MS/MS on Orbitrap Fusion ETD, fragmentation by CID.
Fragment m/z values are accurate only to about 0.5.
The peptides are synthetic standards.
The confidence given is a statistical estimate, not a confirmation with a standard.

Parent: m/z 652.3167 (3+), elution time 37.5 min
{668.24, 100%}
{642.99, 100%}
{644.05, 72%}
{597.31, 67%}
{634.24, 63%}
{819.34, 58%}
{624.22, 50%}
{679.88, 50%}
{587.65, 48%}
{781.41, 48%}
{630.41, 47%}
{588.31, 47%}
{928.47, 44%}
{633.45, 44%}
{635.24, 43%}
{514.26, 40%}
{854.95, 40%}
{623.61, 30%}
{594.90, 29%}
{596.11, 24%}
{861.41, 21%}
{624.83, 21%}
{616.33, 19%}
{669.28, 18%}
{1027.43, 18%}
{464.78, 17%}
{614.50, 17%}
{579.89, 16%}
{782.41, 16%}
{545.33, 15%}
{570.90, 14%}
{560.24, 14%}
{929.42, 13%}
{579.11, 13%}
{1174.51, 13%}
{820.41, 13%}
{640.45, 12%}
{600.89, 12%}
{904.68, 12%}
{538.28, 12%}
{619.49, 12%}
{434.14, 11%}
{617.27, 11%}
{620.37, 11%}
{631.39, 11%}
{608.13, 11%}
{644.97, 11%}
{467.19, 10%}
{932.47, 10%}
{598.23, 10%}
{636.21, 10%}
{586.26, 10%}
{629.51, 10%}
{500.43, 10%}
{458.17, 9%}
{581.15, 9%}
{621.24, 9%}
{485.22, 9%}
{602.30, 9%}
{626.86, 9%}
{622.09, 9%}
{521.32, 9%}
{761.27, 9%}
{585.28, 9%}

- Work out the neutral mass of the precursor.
  1953.928 Da [(m/z − 1.00728) × 3].

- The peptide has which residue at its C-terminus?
  Residue: lysine (K).

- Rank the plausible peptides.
  VFM(ox)ARNYEFLAYEASK (99%)

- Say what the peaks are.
  434.14 y4 | 464.78 y8++ | 514.26 b8++ | 587.65 b9++ | 597.31 y5 | 598.23 y5 13C | 668.24 y6 | 669.28 y6 13C | 679.88 b11++ | 761.27 b12++ | 781.41 y7 | 782.41 y7 13C | 854.95 y14++ | 861.41 b14++ | 928.47 y8 or y15++ | 1027.43 b8 | 1174.51 b9

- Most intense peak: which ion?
  You are looking at y6 at m/z 668.24, which corresponds to the last 6 residues (AYEASK), charge 1+.

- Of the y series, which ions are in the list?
  y4, y5, y6, y7, y8 and y14.